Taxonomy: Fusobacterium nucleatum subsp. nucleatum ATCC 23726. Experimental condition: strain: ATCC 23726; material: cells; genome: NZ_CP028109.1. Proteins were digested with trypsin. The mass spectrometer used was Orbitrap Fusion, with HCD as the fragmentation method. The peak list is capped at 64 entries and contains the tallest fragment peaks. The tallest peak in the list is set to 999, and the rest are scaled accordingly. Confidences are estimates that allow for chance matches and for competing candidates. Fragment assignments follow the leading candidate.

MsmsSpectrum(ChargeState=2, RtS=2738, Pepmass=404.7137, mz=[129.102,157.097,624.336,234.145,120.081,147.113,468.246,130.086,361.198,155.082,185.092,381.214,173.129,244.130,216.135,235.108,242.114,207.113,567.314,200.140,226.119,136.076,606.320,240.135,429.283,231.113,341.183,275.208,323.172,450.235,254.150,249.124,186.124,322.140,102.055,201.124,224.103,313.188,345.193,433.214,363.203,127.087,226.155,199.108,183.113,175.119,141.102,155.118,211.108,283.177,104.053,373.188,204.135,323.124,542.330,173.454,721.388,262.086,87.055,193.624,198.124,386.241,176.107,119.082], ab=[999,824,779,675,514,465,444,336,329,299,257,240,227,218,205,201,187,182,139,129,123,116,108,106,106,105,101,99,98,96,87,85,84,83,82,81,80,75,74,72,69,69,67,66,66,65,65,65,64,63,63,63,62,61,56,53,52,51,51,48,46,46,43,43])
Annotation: 147.113 [y1]; 234.145 [y2]; 381.214 [y3]; 468.246 [y4]; 567.314 [y5]; 624.336 [y6]; 721.388 [y7]; 361.198 [y7^2]; 185.092 [b2]; 242.114 [b3]; 341.183 [b4]; 129.102 [y1-18]; 130.086 [y1-17]; 216.135 [y2-18]; 363.203 [y3-18]; 450.235 [y4-18]; 606.320 [y6-18]; 224.103 [b3-18]; 323.172 [b4-18]; 157.097 [a2]; 313.188 [a4]; 127.087 [int PG-28]; 155.082 [int PG]; 207.113 [int SF-28]; 226.119 [int GVS-18]; 235.108 [int SF]; 244.130 [int GVS]; 254.150 [int PGV]; 322.140 [int SFS]; 120.081 [imm(F)]
Peptide candidates:
  SPGVSFSK [confident, 99%]
Calculated mass: 807.4127 Da; Error: +0.2 ppm; Share of listed intensity explained: 76%; Cleavages seen: 7 of 7; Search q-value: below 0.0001; Residues the ladder does not order: none